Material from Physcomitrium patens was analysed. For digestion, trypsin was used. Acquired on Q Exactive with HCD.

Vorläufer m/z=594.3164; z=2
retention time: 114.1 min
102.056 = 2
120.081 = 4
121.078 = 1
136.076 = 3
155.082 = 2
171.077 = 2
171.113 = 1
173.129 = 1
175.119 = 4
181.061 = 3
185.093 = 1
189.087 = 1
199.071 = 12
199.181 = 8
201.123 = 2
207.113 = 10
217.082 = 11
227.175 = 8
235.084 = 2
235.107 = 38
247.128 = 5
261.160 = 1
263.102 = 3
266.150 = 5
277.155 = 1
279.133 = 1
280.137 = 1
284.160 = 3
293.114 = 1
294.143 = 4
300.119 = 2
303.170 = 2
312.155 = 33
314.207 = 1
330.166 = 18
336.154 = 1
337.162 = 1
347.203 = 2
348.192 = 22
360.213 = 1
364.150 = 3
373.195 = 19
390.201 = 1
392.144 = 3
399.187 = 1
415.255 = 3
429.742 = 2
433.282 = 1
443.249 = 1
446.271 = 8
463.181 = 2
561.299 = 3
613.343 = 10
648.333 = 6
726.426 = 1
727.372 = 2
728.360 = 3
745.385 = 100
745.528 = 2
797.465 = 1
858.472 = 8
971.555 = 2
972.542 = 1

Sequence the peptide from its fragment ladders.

Precursor record: m/z 594.3164 | charge 2+ | neutral mass 1186.618 Da.

y ladder as read from the C-terminus, with water plus a proton (19.018) as the base:
y1 175.119: +156.101 = R
y3 347.203: +172.084 = a mass that would fit A + T
y4 446.271: +99.068 = V
y5 561.299: +115.028 = D
y6 648.333: +87.034 = S
y7 745.385: +97.052 = P
y8 858.472: +113.087 = L/I
y9 971.555: +113.083 = L/I
What remains between the final y ion and the whole peptide (MH+)? 216.07 = a mass that would fit D + T, or E + S

The b-ion series, read from the N-terminus, with a start of 1.007 (one proton):
b2 217.082: +216.075 = a mass that would fit D + T, or E + S
b3 330.166: +113.084 = L/I
b4 443.249: +113.083 = L/I

These steps get as far as [216.075]LLPSDV[172.084]R, leaving the gaps open. Read L as L or I.

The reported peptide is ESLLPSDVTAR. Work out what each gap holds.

216.075 Da is ES, whose residues add up to 216.075.
172.084 Da is TA, whose residues add up to 172.085.
Calculated mass 1186.619 Da; observed 1186.618 Da.

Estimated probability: 99%
Assigned peaks:
  175.119 y1
  347.203 y3
  446.271 y4
  561.299 y5
  648.333 y6
  745.385 y7
  373.195 y7++
  858.472 y8
  429.742 y8++
  971.555 y9
  217.082 b2
  330.166 b3
  443.249 b4
  727.372 y7-H2O
  728.360 y7-NH3
  199.071 b2-H2O
  312.155 b3-H2O
  102.056 a1
  189.087 a2
  415.255 a4
  173.129 SL-CO internal
  185.093 PS internal
  199.181 LL-CO internal
  201.123 SL internal
  227.175 LL internal
  300.119 PSD internal
  314.207 SLL internal
  399.187 PSDV internal